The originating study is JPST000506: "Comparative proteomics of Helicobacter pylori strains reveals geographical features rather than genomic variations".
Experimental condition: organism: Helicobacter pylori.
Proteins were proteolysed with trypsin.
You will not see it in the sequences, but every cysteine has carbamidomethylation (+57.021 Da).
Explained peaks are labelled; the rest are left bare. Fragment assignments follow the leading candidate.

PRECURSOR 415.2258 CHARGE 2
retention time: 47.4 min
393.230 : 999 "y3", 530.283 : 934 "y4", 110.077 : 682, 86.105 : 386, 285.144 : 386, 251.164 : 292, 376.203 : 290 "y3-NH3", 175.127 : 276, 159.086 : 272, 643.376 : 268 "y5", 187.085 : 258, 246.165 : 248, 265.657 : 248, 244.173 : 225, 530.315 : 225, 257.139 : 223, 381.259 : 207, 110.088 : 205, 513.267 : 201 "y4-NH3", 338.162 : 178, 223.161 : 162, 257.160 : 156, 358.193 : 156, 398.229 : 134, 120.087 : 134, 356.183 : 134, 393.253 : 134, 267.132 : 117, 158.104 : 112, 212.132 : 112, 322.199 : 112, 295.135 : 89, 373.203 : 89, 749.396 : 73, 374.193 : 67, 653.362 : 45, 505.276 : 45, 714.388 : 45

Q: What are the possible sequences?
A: DALHFAR
Reliability: 0.90

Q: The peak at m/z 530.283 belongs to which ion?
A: mz=530.283; ion=y4; description=the last 4 residues (HFAR), charge 1+

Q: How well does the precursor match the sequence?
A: Calculation gives m/z 415.2194, hence an error of +15.4 ppm.